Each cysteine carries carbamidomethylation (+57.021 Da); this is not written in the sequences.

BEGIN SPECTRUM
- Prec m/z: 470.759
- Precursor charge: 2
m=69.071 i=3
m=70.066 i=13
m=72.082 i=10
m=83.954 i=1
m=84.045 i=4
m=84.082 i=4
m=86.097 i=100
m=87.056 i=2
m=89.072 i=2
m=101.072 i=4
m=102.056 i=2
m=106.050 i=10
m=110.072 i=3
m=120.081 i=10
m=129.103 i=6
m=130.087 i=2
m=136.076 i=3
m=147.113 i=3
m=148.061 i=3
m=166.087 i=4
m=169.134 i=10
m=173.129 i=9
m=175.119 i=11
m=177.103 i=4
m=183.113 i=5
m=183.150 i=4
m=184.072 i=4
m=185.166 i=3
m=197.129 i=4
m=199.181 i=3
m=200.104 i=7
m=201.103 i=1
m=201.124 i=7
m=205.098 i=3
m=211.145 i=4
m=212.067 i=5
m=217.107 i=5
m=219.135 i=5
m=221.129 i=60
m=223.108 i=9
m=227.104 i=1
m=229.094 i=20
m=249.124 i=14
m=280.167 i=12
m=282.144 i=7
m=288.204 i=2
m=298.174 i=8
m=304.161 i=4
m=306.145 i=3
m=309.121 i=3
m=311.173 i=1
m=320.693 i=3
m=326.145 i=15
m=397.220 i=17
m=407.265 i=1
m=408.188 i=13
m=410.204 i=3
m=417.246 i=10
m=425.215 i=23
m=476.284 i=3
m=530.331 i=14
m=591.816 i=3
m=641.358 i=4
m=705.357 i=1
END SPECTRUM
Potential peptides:
1) NNPVPISIS | high
Modifications: none
Elemental formula: C41H69N11O14
Explained intensity: 50%
Bonds covered: 5 of 8
Source protein: Biotin carboxylase (SMACR_09567, A0A8S8ZG96)
Neutral mass: 939.503 Da
Residues whose order the peaks leave open: P5-S7
Peak assignments: y1+ 106.050, y2+ 219.135, b2+ 229.094, b3+ 326.145, b4+ 425.215, y2-H2O+ 201.124, b2-NH3+ 212.067, b3-NH3+ 309.121, b4-NH3+ 408.188, b7-NH3+ 705.357, a1+ 87.056, a4+ 397.220, internal-PV-CO 169.134, internal-PI-CO 183.150, internal-PV 197.129, internal-PI 211.145, internal-NPV 311.173, internal-PVPI 407.265, immonium P 70.066, immonium V 72.082, immonium L/I 86.097

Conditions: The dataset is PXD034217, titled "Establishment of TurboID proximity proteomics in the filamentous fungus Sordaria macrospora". The analysed material came from Sordaria macrospora. Experimental condition: material: mycelium; medium: Sordaria Westergaard's medium with 50 nM biotin and 40 mg/L arginine; time: 4 days growth; treatment: biotin boost 10 µM, 30 min; extract: biotin affinity purification (Strep-Tactin). Proteins were cut into peptides with trypsin. Instrument | Q Exactive HF. Multiply charged fragments may be listed at their singly charged m/z, since the data were charge-deconvoluted.